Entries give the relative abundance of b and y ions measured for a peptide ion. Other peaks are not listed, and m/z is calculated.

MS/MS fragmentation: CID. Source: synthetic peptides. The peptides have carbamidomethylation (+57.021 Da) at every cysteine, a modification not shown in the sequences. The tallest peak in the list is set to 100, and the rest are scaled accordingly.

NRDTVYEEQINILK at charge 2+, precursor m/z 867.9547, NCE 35
[260.197, 10.7%] y2;[271.151, 4.0%] b2;[373.281, 9.3%] y3;
[386.178, 14.7%] b3;[439.704, 2.7%] b7^2+;[487.324, 36.0%] y4;
[504.225, 10.7%] b8^2+;[568.254, 20.0%] b9^2+;[575.311, 1.3%] y9^2+;
[586.294, 45.3%] b5;[600.408, 18.7%] y5;[624.796, 29.3%] b10^2+;
[675.369, 1.3%] y11^2+;[681.818, 22.7%] b11^2+;[728.466, 24.0%] y6;
[732.883, 8.0%] y12^2+;[738.360, 100.0%] b12^2+;[749.358, 52.0%] b6;
[794.902, 5.3%] b13^2+;[810.933, 4.0%] y13^2+;[857.509, 21.3%] y7;
[878.400, 66.7%] b7;[986.552, 21.3%] y8;[1007.443, 70.7%] b8;
[1135.501, 74.7%] b9;[1149.615, 33.3%] y9;[1248.683, 73.3%] y10;
[1349.731, 20.0%] y11;[1362.628, 61.3%] b11;[1464.758, 14.7%] y12;
[1475.713, 70.7%] b12;[1588.797, 53.3%] b13

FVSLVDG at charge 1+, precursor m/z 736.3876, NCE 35
[247.144, 5.0%] b2;[290.135, 3.0%] y3;[334.176, 4.0%] b3;
[403.219, 4.0%] y4;[447.260, 37.0%] b4;[490.251, 14.0%] y5;
[546.329, 100.0%] b5;[661.356, 63.0%] b6

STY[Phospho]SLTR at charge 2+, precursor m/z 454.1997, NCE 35
[175.119, 5.0%] y1;[189.087, 19.0%] b2;[276.167, 15.0%] y2;
[389.251, 7.0%] y3;[410.684, 24.0%] y6^2+;[432.117, 6.0%] b3;
[476.283, 20.0%] y4;[519.149, 4.0%] b4;[632.233, 2.0%] b5;
[719.312, 100.0%] y5;[733.280, 2.0%] b6;[820.360, 1.0%] y6

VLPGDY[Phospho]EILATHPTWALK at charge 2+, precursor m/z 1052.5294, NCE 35
[512.782, 1.0%] y9^2+;[517.313, 1.0%] y4;[715.414, 9.0%] y6;
[811.903, 1.0%] y13^2+;[852.473, 7.0%] y7;[854.333, 2.0%] b7;
[869.416, 3.0%] y14^2+;[897.927, 11.0%] y15^2+;[922.935, 2.0%] b16^2+;
[946.453, 100.0%] y16^2+;[953.520, 8.0%] y8;[967.417, 5.0%] b8;
[979.477, 3.0%] b17^2+;[1002.995, 1.0%] y17^2+;[1024.557, 13.0%] y9;
[1080.501, 3.0%] b9;[1137.641, 7.0%] y10;[1151.538, 2.0%] b10;
[1250.726, 2.0%] y11;[1252.586, 2.0%] b11;[1389.645, 3.0%] b12

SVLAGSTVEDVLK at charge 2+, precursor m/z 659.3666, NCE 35
[187.108, 2.0%] b2;[260.197, 5.0%] y2;[300.192, 23.0%] b3;
[359.265, 3.0%] y3;[371.229, 22.0%] b4;[428.250, 7.0%] b5;
[474.292, 14.0%] y4;[509.774, 3.0%] y10^2+;[515.282, 6.0%] b6;
[566.316, 82.0%] y11^2+;[603.335, 29.0%] y5;[615.851, 3.0%] y12^2+;
[616.330, 9.0%] b7;[702.403, 21.0%] y6;[715.398, 6.0%] b8;
[803.451, 23.0%] y7;[844.441, 8.0%] b9;[890.483, 23.0%] y8;
[947.504, 100.0%] y9;[959.468, 3.0%] b10;[1018.542, 48.0%] y10;
[1058.536, 7.0%] b11;[1131.626, 21.0%] y11;[1171.620, 11.0%] b12

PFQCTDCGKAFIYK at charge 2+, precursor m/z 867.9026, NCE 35
[245.128, 2.8%] b2;[310.176, 47.2%] y2;[373.187, 44.4%] b3;
[413.745, 2.8%] y7^2+;[423.260, 25.0%] y3;[493.760, 5.6%] y8^2+;
[533.218, 13.9%] b4;[551.273, 2.8%] y9^2+;[570.329, 75.0%] y4;
[583.242, 8.3%] b10^2+;[601.797, 2.8%] y10^2+;[634.265, 13.9%] b5;
[641.366, 52.8%] y5;[656.776, 13.9%] b11^2+;[681.813, 8.3%] y11^2+;
[713.318, 11.1%] b12^2+;[745.842, 38.9%] y12^2+;[749.292, 97.2%] b6;
[769.461, 13.9%] y6;[794.850, 22.2%] b13^2+;[819.376, 33.3%] y13^2+;
[826.482, 52.8%] y7;[909.323, 19.4%] b7;[966.344, 8.3%] b8;
[986.513, 91.7%] y8;[1094.439, 41.7%] b9;[1101.540, 41.7%] y9;
[1165.476, 27.8%] b10;[1202.587, 44.4%] y10;[1312.545, 33.3%] b11;
[1362.618, 50.0%] y11;[1425.629, 100.0%] b12;[1490.677, 5.6%] y12;
[1588.692, 13.9%] b13

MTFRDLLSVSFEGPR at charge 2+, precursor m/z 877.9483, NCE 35
[272.172, 2.0%] y2;[329.193, 70.0%] y3;[380.164, 4.0%] b3;
[396.206, 1.0%] y7^2+;[439.722, 2.0%] y8^2+;[458.236, 6.0%] y4;
[532.284, 2.0%] b9^2+;[536.265, 19.0%] b4;[552.806, 1.0%] y10^2+;
[605.304, 11.0%] y5;[610.320, 2.0%] y11^2+;[649.334, 3.0%] b11^2+;
[651.292, 55.0%] b5;[688.370, 6.0%] y12^2+;[692.336, 39.0%] y6;
[713.855, 4.0%] b12^2+;[742.366, 24.0%] b13^2+;[761.904, 8.0%] y13^2+;
[764.376, 13.0%] b6;[790.893, 7.0%] b14^2+;[791.405, 30.0%] y7;
[812.428, 6.0%] y14^2+;[964.492, 8.0%] b8;[991.521, 43.0%] y9;
[1063.560, 23.0%] b9;[1104.605, 74.0%] y10;[1150.593, 9.0%] b10;
[1219.632, 47.0%] y11;[1297.661, 15.0%] b11;[1375.733, 1.0%] y12;
[1426.703, 100.0%] b12;[1483.725, 12.0%] b13;[1580.778, 6.0%] b14

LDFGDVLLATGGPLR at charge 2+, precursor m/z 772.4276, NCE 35
[288.203, 2.0%] y2;[376.187, 3.0%] b3;[385.256, 15.0%] y3;
[433.208, 2.0%] b4;[442.277, 37.0%] y4;[498.814, 2.0%] y10^2+;
[499.299, 77.0%] y5;[548.235, 7.0%] b5;[556.327, 2.0%] y11^2+;
[584.838, 3.0%] y12^2+;[600.346, 83.0%] y6;[647.304, 36.0%] b6;
[658.372, 23.0%] y13^2+;[671.383, 100.0%] y7;[715.886, 2.0%] y14^2+;
[760.388, 45.0%] b7;[784.468, 62.0%] y8;[873.472, 51.0%] b8;
[897.552, 57.0%] y9;[944.509, 45.0%] b9;[996.620, 15.0%] y10;
[1045.556, 29.0%] b10;[1102.578, 12.0%] b11;[1111.647, 7.0%] y11;
[1159.599, 13.0%] b12;[1168.668, 8.0%] y12;[1315.737, 2.0%] y13;
[1369.736, 7.0%] b14